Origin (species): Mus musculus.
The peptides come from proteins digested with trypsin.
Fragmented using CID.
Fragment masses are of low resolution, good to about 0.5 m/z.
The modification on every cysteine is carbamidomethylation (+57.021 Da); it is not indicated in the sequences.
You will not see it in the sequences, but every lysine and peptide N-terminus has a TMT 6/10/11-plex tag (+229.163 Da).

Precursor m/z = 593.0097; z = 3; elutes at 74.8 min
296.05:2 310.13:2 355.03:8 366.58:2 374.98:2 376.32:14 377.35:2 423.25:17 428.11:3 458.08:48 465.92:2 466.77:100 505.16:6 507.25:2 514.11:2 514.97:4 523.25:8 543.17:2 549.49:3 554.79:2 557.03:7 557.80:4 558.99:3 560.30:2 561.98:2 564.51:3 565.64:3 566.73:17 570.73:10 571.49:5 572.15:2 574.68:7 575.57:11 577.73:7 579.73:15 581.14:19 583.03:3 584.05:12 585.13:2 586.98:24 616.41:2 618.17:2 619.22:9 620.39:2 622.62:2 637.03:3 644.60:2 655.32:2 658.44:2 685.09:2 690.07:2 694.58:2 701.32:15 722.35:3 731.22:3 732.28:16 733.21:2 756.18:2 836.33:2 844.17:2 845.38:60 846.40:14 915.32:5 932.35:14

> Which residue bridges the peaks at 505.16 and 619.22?
With a residue mass of 114.04, asparagine (N) matches the gap of 114.06.

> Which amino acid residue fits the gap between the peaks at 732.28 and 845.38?
A residue mass of 113.08, that of leucine or isoleucine (L/I), matches the observed gap of 113.10.

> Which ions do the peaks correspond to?
376.32 is y1, 505.16 is y2, 619.22 is y3, 932.35 is y6, 466.77 is y6^2, 523.25 is y7^2, 732.28 is b4, 845.38 is b5, 423.25 is b5^2, 579.73 is b8^2, 731.22 is y4-NH3, 915.32 is y6-NH3, 570.73 is b8-H2O^2, 458.08 is y6-H2O^2 or y6-NH3^2, 586.98 is precursor-H2O^3, 377.35 is y1 isotope, 620.39 is y3 isotope, 733.21 is b4 isotope, 846.40 is b5 isotope

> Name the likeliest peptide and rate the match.
* EILFIPSENEK	99%

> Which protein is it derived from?
Peptide-N(4)-(N-acetyl-beta-glucosaminyl)asparagine amidase (Ngly1, Q9JI78), residues 475 to 485.

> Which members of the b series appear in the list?
b4, b5 and b8.

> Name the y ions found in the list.
y1, y2, y3, y6 and y7.